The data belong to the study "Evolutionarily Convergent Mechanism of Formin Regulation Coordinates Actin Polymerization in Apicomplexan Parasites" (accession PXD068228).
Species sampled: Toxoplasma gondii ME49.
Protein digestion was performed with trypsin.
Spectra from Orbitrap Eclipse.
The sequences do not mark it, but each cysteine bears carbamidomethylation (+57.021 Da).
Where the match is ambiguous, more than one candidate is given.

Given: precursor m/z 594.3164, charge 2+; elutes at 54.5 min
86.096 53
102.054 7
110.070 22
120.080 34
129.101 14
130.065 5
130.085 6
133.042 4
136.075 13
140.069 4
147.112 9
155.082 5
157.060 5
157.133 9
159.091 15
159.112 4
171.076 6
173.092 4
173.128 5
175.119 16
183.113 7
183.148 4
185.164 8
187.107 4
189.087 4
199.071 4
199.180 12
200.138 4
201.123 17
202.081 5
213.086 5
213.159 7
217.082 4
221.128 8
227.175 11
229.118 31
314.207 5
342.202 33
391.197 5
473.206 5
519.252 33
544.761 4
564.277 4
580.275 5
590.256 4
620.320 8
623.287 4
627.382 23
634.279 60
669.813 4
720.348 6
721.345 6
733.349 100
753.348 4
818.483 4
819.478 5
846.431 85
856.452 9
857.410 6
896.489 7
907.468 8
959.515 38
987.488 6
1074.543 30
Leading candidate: IDILVDQSER
Match confidence: 99%
Alternatives: -
Modifications: none | Error: -0.9 ppm | Protein: Vesicle-associated membrane protein, putative (TGME49_230430, A0A125YLL7) | Organism: Toxoplasma gondii | Order not fixed by the main ion series: S8-E9
Matched peaks: 86.096 (imm L/I) | 102.054 (imm E) | 175.119 (y(1)) | 185.164 (internal LV-CO) | 189.087 (internal SE-CO) | 199.071 (internal SE-H2O) | 199.180 (internal IL-CO) | 201.123 (a(2)) | 213.159 (internal LV) | 217.082 (internal SE) | 227.175 (internal IL) | 229.118 (b(2)) | 314.207 (a(3)) | 342.202 (b(3)) | 391.197 (y(3)) | 519.252 (y(4)) | 634.279 (y(5)) | 733.349 (y(6)) | 846.431 (y(7)) | 959.515 (y(8)) | 1074.543 (y(9))